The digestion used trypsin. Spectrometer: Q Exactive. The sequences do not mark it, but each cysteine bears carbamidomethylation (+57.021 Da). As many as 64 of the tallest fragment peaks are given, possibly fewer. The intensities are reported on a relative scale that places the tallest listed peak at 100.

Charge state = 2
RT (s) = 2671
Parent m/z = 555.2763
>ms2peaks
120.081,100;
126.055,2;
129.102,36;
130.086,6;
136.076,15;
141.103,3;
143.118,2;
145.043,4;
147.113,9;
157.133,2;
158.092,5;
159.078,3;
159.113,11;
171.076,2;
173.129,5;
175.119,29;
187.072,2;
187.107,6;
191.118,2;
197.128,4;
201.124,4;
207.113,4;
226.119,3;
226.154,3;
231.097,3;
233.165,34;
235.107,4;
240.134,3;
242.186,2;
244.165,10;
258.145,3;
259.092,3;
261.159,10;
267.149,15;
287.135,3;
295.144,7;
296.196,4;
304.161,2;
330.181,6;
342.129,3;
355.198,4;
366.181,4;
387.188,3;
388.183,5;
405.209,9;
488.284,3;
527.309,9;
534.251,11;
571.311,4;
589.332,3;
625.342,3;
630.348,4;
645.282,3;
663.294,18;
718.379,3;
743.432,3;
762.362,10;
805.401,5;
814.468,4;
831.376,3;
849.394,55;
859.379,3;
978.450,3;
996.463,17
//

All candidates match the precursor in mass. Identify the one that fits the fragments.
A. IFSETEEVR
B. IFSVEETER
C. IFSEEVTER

Best fit: B

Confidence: 99%
Explained peaks: y1 = 175.119, y2 = 304.161, y3 = 405.209, y4 = 534.251, y5 = 663.294, y6 = 762.362, y7 = 849.394, y8 = 996.463, b2 = 261.159, y1-NH3 = 158.092, y2-NH3 = 287.135, y3-NH3 = 388.183, y5-H2O = 645.282, y7-H2O = 831.376, y8-H2O = 978.450, b3-H2O = 330.181, a2 = 233.165, SV-CO internal = 159.113, SV internal = 187.107, FS-CO internal = 207.113, ET internal = 231.097, FS internal = 235.107, EE internal = 259.092, imm. F = 120.081